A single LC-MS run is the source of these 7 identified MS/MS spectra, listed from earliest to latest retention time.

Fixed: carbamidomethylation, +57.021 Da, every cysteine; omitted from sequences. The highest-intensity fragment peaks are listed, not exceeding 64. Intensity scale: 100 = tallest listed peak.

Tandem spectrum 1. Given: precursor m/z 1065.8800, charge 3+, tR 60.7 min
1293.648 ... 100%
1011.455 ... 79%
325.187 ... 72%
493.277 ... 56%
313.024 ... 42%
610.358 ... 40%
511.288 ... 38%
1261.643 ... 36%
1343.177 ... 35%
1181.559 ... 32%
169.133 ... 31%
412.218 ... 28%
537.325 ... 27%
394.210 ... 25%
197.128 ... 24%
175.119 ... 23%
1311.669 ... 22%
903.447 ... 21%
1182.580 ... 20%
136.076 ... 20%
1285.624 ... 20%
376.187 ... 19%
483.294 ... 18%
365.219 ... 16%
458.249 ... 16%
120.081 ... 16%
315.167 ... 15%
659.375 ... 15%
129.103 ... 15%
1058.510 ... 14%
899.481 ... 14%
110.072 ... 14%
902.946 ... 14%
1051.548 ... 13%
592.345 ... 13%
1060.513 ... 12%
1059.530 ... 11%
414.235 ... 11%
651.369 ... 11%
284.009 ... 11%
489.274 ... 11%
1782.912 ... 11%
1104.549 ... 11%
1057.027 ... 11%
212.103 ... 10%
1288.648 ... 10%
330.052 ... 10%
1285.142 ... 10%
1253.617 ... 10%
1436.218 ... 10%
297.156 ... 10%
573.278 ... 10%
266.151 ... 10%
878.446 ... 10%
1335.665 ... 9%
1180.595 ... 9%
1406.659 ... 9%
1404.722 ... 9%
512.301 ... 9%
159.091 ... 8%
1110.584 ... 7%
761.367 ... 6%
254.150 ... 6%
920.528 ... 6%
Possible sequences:
  PVQSVVPEMEESGAQLLLEM[+15.9949]LTFNPHKR - good, 85%
  PVQSVVPEM[+15.9949]EESGAQLLLEMLTFNPHKR - speculative, 5%
The site of the modification is ambiguous.
Mods: oxidation on M20; Neutral mass: 3194.618 Da; Order not shown by the fragments: P1-V2, P7-E8, M9-L18, E19-L21, T22-F23, P25-K27
Identified fragments (best match):
1293.648 ... 100% (y22++)
1011.455 ... 79% (?)
325.187 ... 72% (b3)
493.277 ... 56% (b5-H2O)
313.024 ... 42% (?)
610.358 ... 40% (b6)
511.288 ... 38% (b5)
1261.643 ... 36% (y22-CH4SO++)
1343.177 ... 35% (y23++)
1181.559 ... 32% (?)
169.133 ... 31% (a2)
412.218 ... 28% (b4)
537.325 ... 27% (y4)
394.210 ... 25% (b4-H2O)
197.128 ... 24% (b2)
175.119 ... 23% (y1)
1311.669 ... 22% (?)
903.447 ... 21% (?)
1182.580 ... 20% (?)
136.076 ... 20% (?)
1285.624 ... 20% (?)
376.187 ... 19% (?)
483.294 ... 18% (a5)
365.219 ... 16% (?)
458.249 ... 16% (?)
120.081 ... 16% (imm(F))
315.167 ... 15% (internal-VQS)
659.375 ... 15% (?)
129.103 ... 15% (?)
1058.510 ... 14% (?)
899.481 ... 14% (y7)
110.072 ... 14% (imm(H))
902.946 ... 14% (?)
1051.548 ... 13% (?)
592.345 ... 13% (b6-H2O)
1060.513 ... 12% (?)
1059.530 ... 11% (?)
414.235 ... 11% (internal-VQSV)
651.369 ... 11% (y5)
284.009 ... 11% (?)
489.274 ... 11% (?)
1782.912 ... 11% (?)
1104.549 ... 11% (?)
1057.027 ... 11% (?)
212.103 ... 10% (internal-NP)
1288.648 ... 10% (y10)
330.052 ... 10% (?)
1285.142 ... 10% (y22-NH3++)
1253.617 ... 10% (?)
1436.218 ... 10% (y25++)
297.156 ... 10% (internal-VQS-H2O)
573.278 ... 10% (?)
266.151 ... 10% (?)
878.446 ... 10% (?)
1335.665 ... 9% (?)
1180.595 ... 9% (y20++)
1406.659 ... 9% (?)
1404.722 ... 9% (?)
512.301 ... 9% (?)
159.091 ... 8% (?)
1110.584 ... 7% (?)
761.367 ... 6% (?)
254.150 ... 6% (?)
920.528 ... 6% (?)

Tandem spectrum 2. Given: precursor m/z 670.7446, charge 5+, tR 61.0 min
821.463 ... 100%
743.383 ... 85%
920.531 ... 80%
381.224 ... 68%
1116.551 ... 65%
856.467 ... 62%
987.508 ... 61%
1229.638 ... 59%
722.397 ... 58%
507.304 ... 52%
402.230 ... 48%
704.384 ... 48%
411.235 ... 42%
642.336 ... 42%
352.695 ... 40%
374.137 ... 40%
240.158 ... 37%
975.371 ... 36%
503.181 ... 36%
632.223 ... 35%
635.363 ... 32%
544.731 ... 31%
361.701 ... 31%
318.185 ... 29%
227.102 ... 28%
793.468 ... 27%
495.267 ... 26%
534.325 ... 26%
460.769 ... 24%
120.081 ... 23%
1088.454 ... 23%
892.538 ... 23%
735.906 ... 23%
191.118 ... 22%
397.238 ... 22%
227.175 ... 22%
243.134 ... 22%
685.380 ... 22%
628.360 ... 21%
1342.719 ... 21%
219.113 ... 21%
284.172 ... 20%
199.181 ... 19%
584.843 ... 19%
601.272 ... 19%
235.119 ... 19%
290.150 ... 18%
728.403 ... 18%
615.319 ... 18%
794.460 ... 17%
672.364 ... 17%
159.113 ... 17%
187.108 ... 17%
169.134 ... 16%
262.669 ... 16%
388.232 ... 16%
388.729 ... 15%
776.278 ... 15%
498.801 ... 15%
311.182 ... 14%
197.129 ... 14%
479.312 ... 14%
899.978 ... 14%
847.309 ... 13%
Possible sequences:
  GPRPVQSVVPEM[+15.9949]EESGAQLLLEMLTFNPHK - firm, 99%
Mods: oxidation on M12; Neutral mass: 3348.687 Da; Order not shown by the fragments: G1-R3, P4-V5, P10-E14, S15-Q18, H29-K30
Identified fragments:
821.463 ... 100% (b8)
743.383 ... 85% (y6)
920.531 ... 80% (b9)
381.224 ... 68% (y3)
1116.551 ... 65% (y9)
856.467 ... 62% (y7)
987.508 ... 61% (y8)
1229.638 ... 59% (y10)
722.397 ... 58% (b7)
507.304 ... 52% (b5)
402.230 ... 48% (b8-H2O++)
704.384 ... 48% (b7-H2O)
411.235 ... 42% (b8++)
642.336 ... 42% (y5)
352.695 ... 40% (b7-H2O++)
374.137 ... 40% (internal-PEM[+15.9949])
240.158 ... 37% (?)
975.371 ... 36% (?)
503.181 ... 36% (internal-PEM[+15.9949]E)
632.223 ... 35% (internal-PEM[+15.9949]EE)
635.363 ... 32% (b6)
544.731 ... 31% (?)
361.701 ... 31% (b7++)
318.185 ... 29% (b6++)
227.102 ... 28% (internal-PE)
793.468 ... 27% (a8)
495.267 ... 26% (y4)
534.325 ... 26% (?)
460.769 ... 24% (b9++)
120.081 ... 23% (imm(F))
1088.454 ... 23% (?)
892.538 ... 23% (a9)
735.906 ... 23% (?)
191.118 ... 22% (y3++)
397.238 ... 22% (?)
227.175 ... 22% (internal-LL)
243.134 ... 22% (internal-LE)
685.380 ... 22% (?)
628.360 ... 21% (?)
1342.719 ... 21% (y11)
219.113 ... 21% (?)
284.172 ... 20% (y2)
199.181 ... 19% (internal-LL-CO)
584.843 ... 19% (?)
601.272 ... 19% (?)
235.119 ... 19% (internal-PH)
290.150 ... 18% (?)
728.403 ... 18% (y12++)
615.319 ... 18% (y10++)
794.460 ... 17% (?)
672.364 ... 17% (?)
159.113 ... 17% (internal-SV-CO)
187.108 ... 17% (internal-SV)
169.134 ... 16% (internal-PV-CO)
262.669 ... 16% (?)
388.232 ... 16% (?)
388.729 ... 15% (?)
776.278 ... 15% (?)
498.801 ... 15% (?)
311.182 ... 14% (b3)
197.129 ... 14% (internal-PV)
479.312 ... 14% (a5)
899.978 ... 14% (y16++)
847.309 ... 13% (?)

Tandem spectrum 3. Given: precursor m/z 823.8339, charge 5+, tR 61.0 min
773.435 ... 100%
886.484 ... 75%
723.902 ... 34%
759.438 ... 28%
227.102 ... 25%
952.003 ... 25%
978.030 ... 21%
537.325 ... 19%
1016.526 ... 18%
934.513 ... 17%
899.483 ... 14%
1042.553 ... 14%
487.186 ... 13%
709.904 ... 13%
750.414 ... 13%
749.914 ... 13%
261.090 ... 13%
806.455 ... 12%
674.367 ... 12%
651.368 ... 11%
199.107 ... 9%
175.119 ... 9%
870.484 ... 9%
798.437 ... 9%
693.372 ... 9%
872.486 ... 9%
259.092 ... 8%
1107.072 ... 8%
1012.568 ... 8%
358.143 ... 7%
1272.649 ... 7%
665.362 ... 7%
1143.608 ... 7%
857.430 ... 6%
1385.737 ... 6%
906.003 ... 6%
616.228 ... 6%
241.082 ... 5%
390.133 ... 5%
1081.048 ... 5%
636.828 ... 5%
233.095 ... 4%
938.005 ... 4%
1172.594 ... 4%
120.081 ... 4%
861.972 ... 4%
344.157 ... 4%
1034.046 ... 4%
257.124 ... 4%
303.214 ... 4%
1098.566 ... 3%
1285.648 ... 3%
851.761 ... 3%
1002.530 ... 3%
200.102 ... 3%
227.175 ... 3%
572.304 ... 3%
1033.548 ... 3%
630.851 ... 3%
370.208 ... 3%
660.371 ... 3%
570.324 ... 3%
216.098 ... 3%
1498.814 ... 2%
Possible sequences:
  GAFPPRGPRPVQSVVPEMEESGAQLLLEMLTFNPHKR - firm, 99%
Mods: none; Neutral mass: 4114.133 Da; Order not shown by the fragments: G1-Q12, P16-E17, P34-H35
Identified fragments:
773.435 ... 100% (b15++)
886.484 ... 75% (b17++)
723.902 ... 34% (b14++)
759.438 ... 28% (?)
227.102 ... 25% (internal-PE)
952.003 ... 25% (b18++)
978.030 ... 21% (y17++)
537.325 ... 19% (y4)
1016.526 ... 18% (b19++)
934.513 ... 17% (y16++)
899.483 ... 14% (y7)
1042.553 ... 14% (y18++)
487.186 ... 13% (internal-PEME)
709.904 ... 13% (?)
750.414 ... 13% (y12++ M+1)
749.914 ... 13% (y12++)
261.090 ... 13% (internal-EM)
806.455 ... 12% (y13++)
674.367 ... 12% (b13++)
651.368 ... 11% (y5)
199.107 ... 9% (internal-PE-CO)
175.119 ... 9% (y1)
870.484 ... 9% (y14++)
798.437 ... 9% (y6)
693.372 ... 9% (y11++)
872.486 ... 9% (?)
259.092 ... 8% (internal-EE)
1107.072 ... 8% (y19++)
1012.568 ... 8% (y8)
358.143 ... 7% (internal-PEM)
1272.649 ... 7% (y10)
665.362 ... 7% (?)
1143.608 ... 7% (y9)
857.430 ... 6% (y22+++)
1385.737 ... 6% (y11)
906.003 ... 6% (y15++)
616.228 ... 6% (internal-PEMEE)
241.082 ... 5% (internal-EE-H2O)
390.133 ... 5% (internal-EME)
1081.048 ... 5% (b20++)
636.828 ... 5% (y10++)
233.095 ... 4% (internal-EM-CO)
938.005 ... 4% (?)
1172.594 ... 4% (y20++)
120.081 ... 4% (imm(F))
861.972 ... 4% (y14-NH3++)
344.157 ... 4% (internal-SGAQ)
1034.046 ... 4% (y18-NH3++)
257.124 ... 4% (internal-GAQ)
303.214 ... 4% (y2)
1098.566 ... 3% (y19-NH3++)
1285.648 ... 3% (y22++)
851.761 ... 3% (?)
1002.530 ... 3% (?)
200.102 ... 3% (internal-AQ)
227.175 ... 3% (internal-LL)
572.304 ... 3% (y9++)
1033.548 ... 3% (y18-H2O++)
630.851 ... 3% (b12++)
370.208 ... 3% (internal-GAQL)
660.371 ... 3% (?)
570.324 ... 3% (?)
216.098 ... 3% (internal-QS)
1498.814 ... 2% (y12)

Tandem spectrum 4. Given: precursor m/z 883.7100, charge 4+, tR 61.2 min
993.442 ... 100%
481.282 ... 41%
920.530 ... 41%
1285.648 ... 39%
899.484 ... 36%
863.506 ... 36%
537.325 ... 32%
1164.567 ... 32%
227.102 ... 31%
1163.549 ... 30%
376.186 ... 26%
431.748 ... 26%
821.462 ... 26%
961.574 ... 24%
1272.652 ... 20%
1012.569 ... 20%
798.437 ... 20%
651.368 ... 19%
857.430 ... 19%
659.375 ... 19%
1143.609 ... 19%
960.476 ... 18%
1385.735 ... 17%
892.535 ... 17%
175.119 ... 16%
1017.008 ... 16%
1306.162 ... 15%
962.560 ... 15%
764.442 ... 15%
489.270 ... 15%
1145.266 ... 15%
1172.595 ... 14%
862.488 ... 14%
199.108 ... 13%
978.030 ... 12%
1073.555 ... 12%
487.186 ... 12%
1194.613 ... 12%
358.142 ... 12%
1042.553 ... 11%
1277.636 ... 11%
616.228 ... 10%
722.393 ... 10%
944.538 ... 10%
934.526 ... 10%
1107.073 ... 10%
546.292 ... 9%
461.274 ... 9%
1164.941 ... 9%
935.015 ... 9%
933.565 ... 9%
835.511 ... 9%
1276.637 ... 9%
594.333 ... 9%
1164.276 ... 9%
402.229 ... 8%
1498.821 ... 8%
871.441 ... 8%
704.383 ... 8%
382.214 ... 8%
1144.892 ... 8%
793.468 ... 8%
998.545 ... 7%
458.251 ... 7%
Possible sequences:
  [+42.0106]-GPRPVQSVVPEMEESGAQLLLEMLTFNPHKR - firm, 99%
Mods: acetylation on the N-terminus; Neutral mass: 3530.811 Da; Order not shown by the fragments: G1-V9, P10-E11, S15-L19, P28-K30
Identified fragments:
993.442 ... 100% (?)
481.282 ... 41% (?)
920.530 ... 41% (?)
1285.648 ... 39% (y22++)
899.484 ... 36% (y7)
863.506 ... 36% (?)
537.325 ... 32% (y4)
1164.567 ... 32% (?)
227.102 ... 31% (?)
1163.549 ... 30% (?)
376.186 ... 26% (?)
431.748 ... 26% (?)
821.462 ... 26% (?)
961.574 ... 24% (?)
1272.652 ... 20% (y10)
1012.569 ... 20% (y8)
798.437 ... 20% (y6)
651.368 ... 19% (y5)
857.430 ... 19% (y22+++)
659.375 ... 19% (?)
1143.609 ... 19% (y9)
960.476 ... 18% (?)
1385.735 ... 17% (y11)
892.535 ... 17% (?)
175.119 ... 16% (y1)
1017.008 ... 16% (?)
1306.162 ... 15% (?)
962.560 ... 15% (?)
764.442 ... 15% (?)
489.270 ... 15% (?)
1145.266 ... 15% (?)
1172.595 ... 14% (y20++)
862.488 ... 14% (?)
199.108 ... 13% (?)
978.030 ... 12% (y17++)
1073.555 ... 12% (?)
487.186 ... 12% (internal-PEME)
1194.613 ... 12% (?)
358.142 ... 12% (internal-PEM)
1042.553 ... 11% (y18++)
1277.636 ... 11% (?)
616.228 ... 10% (internal-PEMEE)
722.393 ... 10% (?)
944.538 ... 10% (b9-H2O)
934.526 ... 10% (?)
1107.073 ... 10% (y19++)
546.292 ... 9% (?)
461.274 ... 9% (?)
1164.941 ... 9% (?)
935.015 ... 9% (?)
933.565 ... 9% (?)
835.511 ... 9% (?)
1276.637 ... 9% (y22-H2O++)
594.333 ... 9% (?)
1164.276 ... 9% (?)
402.229 ... 8% (?)
1498.821 ... 8% (y12)
871.441 ... 8% (?)
704.383 ... 8% (?)
382.214 ... 8% (?)
1144.892 ... 8% (?)
793.468 ... 8% (?)
998.545 ... 7% (?)
458.251 ... 7% (?)

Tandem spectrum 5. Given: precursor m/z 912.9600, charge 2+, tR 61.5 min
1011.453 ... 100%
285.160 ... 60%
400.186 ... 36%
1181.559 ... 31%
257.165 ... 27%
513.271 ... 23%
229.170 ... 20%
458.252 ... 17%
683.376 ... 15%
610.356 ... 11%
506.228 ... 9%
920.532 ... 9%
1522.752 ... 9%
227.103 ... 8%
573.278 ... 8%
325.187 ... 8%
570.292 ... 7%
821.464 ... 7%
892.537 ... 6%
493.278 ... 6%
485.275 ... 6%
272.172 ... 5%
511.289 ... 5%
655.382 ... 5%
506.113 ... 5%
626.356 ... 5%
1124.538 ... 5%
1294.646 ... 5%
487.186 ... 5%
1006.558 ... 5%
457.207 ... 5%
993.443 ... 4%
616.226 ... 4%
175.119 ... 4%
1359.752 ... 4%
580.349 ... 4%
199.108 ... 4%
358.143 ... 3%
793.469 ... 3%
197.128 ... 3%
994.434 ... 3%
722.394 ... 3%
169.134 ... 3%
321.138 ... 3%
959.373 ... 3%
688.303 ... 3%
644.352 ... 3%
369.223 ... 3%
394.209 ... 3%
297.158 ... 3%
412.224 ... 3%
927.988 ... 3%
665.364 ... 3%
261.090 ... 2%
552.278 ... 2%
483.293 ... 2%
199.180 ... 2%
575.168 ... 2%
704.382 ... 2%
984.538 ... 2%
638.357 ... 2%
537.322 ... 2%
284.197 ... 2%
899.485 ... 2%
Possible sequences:
  [+42.0106]-IFDLIGLPPEDDWPR - firm, 99%
Mods: acetylation on the N-terminus; Neutral mass: 1823.905 Da; Order not shown by the fragments: I1-F2, D3-L4, P8-E10
Identified fragments:
1011.453 ... 100% (y8)
285.160 ... 60% (b2-H2O)
400.186 ... 36% (b3-H2O)
1181.559 ... 31% (y10)
257.165 ... 27% (?)
513.271 ... 23% (b4-H2O)
229.170 ... 20% (?)
458.252 ... 17% (y3)
683.376 ... 15% (b6-H2O)
610.356 ... 11% (?)
506.228 ... 9% (y8++)
920.532 ... 9% (?)
1522.752 ... 9% (y13)
227.103 ... 8% (internal-PE)
573.278 ... 8% (y4)
325.187 ... 8% (?)
570.292 ... 7% (?)
821.464 ... 7% (?)
892.537 ... 6% (?)
493.278 ... 6% (?)
485.275 ... 6% (?)
272.172 ... 5% (y2)
511.289 ... 5% (?)
655.382 ... 5% (?)
506.113 ... 5% (?)
626.356 ... 5% (b5-H2O)
1124.538 ... 5% (y9)
1294.646 ... 5% (y11)
487.186 ... 5% (?)
1006.558 ... 5% (?)
457.207 ... 5% (?)
993.443 ... 4% (y8-H2O)
616.226 ... 4% (?)
175.119 ... 4% (y1)
1359.752 ... 4% (?)
580.349 ... 4% (?)
199.108 ... 4% (internal-PE-CO)
358.143 ... 3% (?)
793.469 ... 3% (?)
197.128 ... 3% (?)
994.434 ... 3% (y8-NH3)
722.394 ... 3% (?)
169.134 ... 3% (?)
321.138 ... 3% (?)
959.373 ... 3% (?)
688.303 ... 3% (y5)
644.352 ... 3% (?)
369.223 ... 3% (?)
394.209 ... 3% (?)
297.158 ... 3% (?)
412.224 ... 3% (?)
927.988 ... 3% (?)
665.364 ... 3% (?)
261.090 ... 2% (?)
552.278 ... 2% (?)
483.293 ... 2% (?)
199.180 ... 2% (?)
575.168 ... 2% (?)
704.382 ... 2% (?)
984.538 ... 2% (?)
638.357 ... 2% (?)
537.322 ... 2% (?)
284.197 ... 2% (internal-LIG)
899.485 ... 2% (?)

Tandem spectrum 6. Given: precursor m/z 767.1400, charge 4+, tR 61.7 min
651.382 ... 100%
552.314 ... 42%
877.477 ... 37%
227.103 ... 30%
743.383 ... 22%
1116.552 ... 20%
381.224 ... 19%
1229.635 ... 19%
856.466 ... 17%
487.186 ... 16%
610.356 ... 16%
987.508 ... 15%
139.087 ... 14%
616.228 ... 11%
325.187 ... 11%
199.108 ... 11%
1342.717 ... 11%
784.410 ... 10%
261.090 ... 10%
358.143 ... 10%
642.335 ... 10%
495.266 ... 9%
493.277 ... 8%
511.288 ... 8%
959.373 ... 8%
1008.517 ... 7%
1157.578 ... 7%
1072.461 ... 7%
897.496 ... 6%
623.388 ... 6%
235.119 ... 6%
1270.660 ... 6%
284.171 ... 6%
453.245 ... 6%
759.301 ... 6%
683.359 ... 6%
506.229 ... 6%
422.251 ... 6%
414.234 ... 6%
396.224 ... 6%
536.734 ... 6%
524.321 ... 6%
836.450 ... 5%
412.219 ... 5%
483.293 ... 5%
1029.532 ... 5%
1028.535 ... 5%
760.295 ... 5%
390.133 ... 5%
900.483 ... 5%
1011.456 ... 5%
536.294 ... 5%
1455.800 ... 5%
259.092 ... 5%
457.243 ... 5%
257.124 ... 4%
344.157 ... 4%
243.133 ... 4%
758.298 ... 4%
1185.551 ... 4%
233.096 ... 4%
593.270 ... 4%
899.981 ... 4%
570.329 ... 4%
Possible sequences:
  [+42.0106]-PVQSVVPEMEESGAQLLLEMLTFNPHK - firm, 99%
Mods: acetylation on the N-terminus; Neutral mass: 3064.531 Da; Order not shown by the fragments: P1-E11, S12-Q15, H26-K27
Identified fragments:
651.382 ... 100% (?)
552.314 ... 42% (?)
877.477 ... 37% (?)
227.103 ... 30% (?)
743.383 ... 22% (y6)
1116.552 ... 20% (y9)
381.224 ... 19% (y3)
1229.635 ... 19% (y10)
856.466 ... 17% (y7)
487.186 ... 16% (internal-PEME)
610.356 ... 16% (?)
987.508 ... 15% (y8)
139.087 ... 14% (?)
616.228 ... 11% (internal-PEMEE)
325.187 ... 11% (?)
199.108 ... 11% (?)
1342.717 ... 11% (y11)
784.410 ... 10% (?)
261.090 ... 10% (?)
358.143 ... 10% (internal-PEM)
642.335 ... 10% (y5)
495.266 ... 9% (y4)
493.277 ... 8% (?)
511.288 ... 8% (?)
959.373 ... 8% (?)
1008.517 ... 7% (?)
1157.578 ... 7% (?)
1072.461 ... 7% (?)
897.496 ... 6% (?)
623.388 ... 6% (?)
235.119 ... 6% (?)
1270.660 ... 6% (?)
284.171 ... 6% (y2)
453.245 ... 6% (?)
759.301 ... 6% (?)
683.359 ... 6% (?)
506.229 ... 6% (?)
422.251 ... 6% (?)
414.234 ... 6% (internal-VQSV)
396.224 ... 6% (?)
536.734 ... 6% (?)
524.321 ... 6% (?)
836.450 ... 5% (?)
412.219 ... 5% (?)
483.293 ... 5% (?)
1029.532 ... 5% (?)
1028.535 ... 5% (?)
760.295 ... 5% (?)
390.133 ... 5% (internal-EME)
900.483 ... 5% (y16++ M+1)
1011.456 ... 5% (?)
536.294 ... 5% (?)
1455.800 ... 5% (y12)
259.092 ... 5% (?)
457.243 ... 5% (?)
257.124 ... 4% (internal-GAQ)
344.157 ... 4% (internal-SGAQ)
243.133 ... 4% (?)
758.298 ... 4% (?)
1185.551 ... 4% (?)
233.096 ... 4% (?)
593.270 ... 4% (?)
899.981 ... 4% (y16++)
570.329 ... 4% (?)

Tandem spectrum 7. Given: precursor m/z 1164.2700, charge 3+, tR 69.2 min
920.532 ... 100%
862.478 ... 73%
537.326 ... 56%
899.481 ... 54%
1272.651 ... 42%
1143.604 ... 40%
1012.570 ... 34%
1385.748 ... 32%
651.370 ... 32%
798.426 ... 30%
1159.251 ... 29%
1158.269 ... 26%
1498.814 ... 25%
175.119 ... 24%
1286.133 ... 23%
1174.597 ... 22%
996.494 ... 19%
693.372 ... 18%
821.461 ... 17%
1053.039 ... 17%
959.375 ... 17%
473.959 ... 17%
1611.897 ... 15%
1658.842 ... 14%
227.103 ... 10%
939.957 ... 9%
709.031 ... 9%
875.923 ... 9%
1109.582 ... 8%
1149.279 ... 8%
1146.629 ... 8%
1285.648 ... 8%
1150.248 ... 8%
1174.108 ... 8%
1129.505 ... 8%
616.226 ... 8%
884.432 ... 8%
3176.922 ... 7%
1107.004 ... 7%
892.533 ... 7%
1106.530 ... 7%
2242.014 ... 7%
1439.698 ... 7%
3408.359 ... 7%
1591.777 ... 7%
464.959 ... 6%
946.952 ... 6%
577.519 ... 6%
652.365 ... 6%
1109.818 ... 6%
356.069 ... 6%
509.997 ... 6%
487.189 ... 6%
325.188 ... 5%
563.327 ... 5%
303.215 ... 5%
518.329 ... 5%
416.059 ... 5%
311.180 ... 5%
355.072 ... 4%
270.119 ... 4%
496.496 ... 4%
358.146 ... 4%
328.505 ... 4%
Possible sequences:
  GPRPVQSVVPEMEESGAQLLLEMLTFNPHKR via the M+1 peak - good, 90%
Mods: none; Neutral mass: 3489.788 Da (M+1 peak); Order not shown by the fragments: G1-R3, P4-V8, P10-E11, M12-A17, P28-H29
Identified fragments:
920.532 ... 100% (b9)
862.478 ... 73% (?)
537.326 ... 56% (y4)
899.481 ... 54% (y7)
1272.651 ... 42% (y10)
1143.604 ... 40% (y9)
1012.570 ... 34% (y8)
1385.748 ... 32% (y11)
651.370 ... 32% (y5)
798.426 ... 30% (y6)
1159.251 ... 29% (?)
1158.269 ... 26% (prec-NH3+++)
1498.814 ... 25% (y12)
175.119 ... 24% (y1)
1286.133 ... 23% (?)
1174.597 ... 22% (?)
996.494 ... 19% (b19++)
693.372 ... 18% (y11++)
821.461 ... 17% (b8)
1053.039 ... 17% (b20++)
959.375 ... 17% (?)
473.959 ... 17% (?)
1611.897 ... 15% (y13)
1658.842 ... 14% (?)
227.103 ... 10% (internal-PE)
939.957 ... 9% (b18++)
709.031 ... 9% (?)
875.923 ... 9% (b17++)
1109.582 ... 8% (b21++)
1149.279 ... 8% (?)
1146.629 ... 8% (b11)
1285.648 ... 8% (y22++)
1150.248 ... 8% (?)
1174.108 ... 8% (b22++)
1129.505 ... 8% (?)
616.226 ... 8% (internal-PEMEE)
884.432 ... 8% (?)
3176.922 ... 7% (?)
1107.004 ... 7% (?)
892.533 ... 7% (a9)
1106.530 ... 7% (?)
2242.014 ... 7% (?)
1439.698 ... 7% (?)
3408.359 ... 7% (?)
1591.777 ... 7% (?)
464.959 ... 6% (?)
946.952 ... 6% (?)
577.519 ... 6% (?)
652.365 ... 6% (?)
1109.818 ... 6% (?)
356.069 ... 6% (?)
509.997 ... 6% (?)
487.189 ... 6% (internal-PEME)
325.188 ... 5% (internal-PVQ)
563.327 ... 5% (?)
303.215 ... 5% (y2)
518.329 ... 5% (?)
416.059 ... 5% (?)
311.180 ... 5% (b3)
355.072 ... 4% (?)
270.119 ... 4% (?)
496.496 ... 4% (?)
358.146 ... 4% (internal-PEM)
328.505 ... 4% (?)

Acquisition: The sample comes from Homo sapiens. The peptides come from proteins digested with trypsin. The spectra were recorded with HCD fragmentation.